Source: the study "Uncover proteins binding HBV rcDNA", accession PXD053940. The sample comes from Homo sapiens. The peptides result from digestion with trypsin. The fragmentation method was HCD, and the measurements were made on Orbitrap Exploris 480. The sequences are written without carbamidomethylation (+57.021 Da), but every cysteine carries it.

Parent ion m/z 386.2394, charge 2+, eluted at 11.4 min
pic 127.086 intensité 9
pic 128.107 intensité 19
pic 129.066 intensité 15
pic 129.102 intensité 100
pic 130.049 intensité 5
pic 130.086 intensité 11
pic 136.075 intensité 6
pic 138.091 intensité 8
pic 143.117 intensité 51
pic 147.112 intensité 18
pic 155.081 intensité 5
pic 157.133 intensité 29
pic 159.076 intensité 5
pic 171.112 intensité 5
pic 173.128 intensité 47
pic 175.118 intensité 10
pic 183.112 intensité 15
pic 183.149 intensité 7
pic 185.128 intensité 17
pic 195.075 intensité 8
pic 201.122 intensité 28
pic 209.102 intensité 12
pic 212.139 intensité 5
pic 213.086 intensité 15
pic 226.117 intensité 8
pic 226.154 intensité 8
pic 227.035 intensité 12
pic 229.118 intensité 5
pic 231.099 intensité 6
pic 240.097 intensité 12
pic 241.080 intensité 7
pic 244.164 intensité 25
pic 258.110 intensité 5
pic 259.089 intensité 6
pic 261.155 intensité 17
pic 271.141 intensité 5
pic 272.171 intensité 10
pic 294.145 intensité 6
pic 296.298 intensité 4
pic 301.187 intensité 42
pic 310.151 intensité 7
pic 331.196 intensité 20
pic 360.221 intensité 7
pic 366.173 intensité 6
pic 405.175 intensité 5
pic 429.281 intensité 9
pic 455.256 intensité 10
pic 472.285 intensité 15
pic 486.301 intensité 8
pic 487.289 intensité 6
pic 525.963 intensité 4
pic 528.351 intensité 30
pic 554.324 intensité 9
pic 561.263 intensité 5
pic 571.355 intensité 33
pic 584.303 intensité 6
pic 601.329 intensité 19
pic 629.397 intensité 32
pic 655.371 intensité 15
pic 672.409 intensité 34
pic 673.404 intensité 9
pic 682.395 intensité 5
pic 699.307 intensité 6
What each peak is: 147.112 y1 +K, 244.164 y2 +P, 301.187 y3 +G, 472.285 y4 +K[Carbamyl], 571.355 y5 +V, 201.122 b2 +VT, 129.102 y1-H2O, 130.086 y1-NH3, 226.154 y2-H2O, 455.256 y4-NH3, 554.324 y5-NH3, 655.371 y6-NH3, 183.112 b2-H2O, 173.128 a2
Proposed peptide: VTVK[Carbamyl]GPK (high, 85%) or another sequence or form (very low, 15%)
Molecular formula: C34H62N10O10
Precursor error: -1.0 ppm
Matched intensity: 40%
Backbone bonds with an ion: 5 of 6
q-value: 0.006
Order not fixed by the main ion series: V1-T2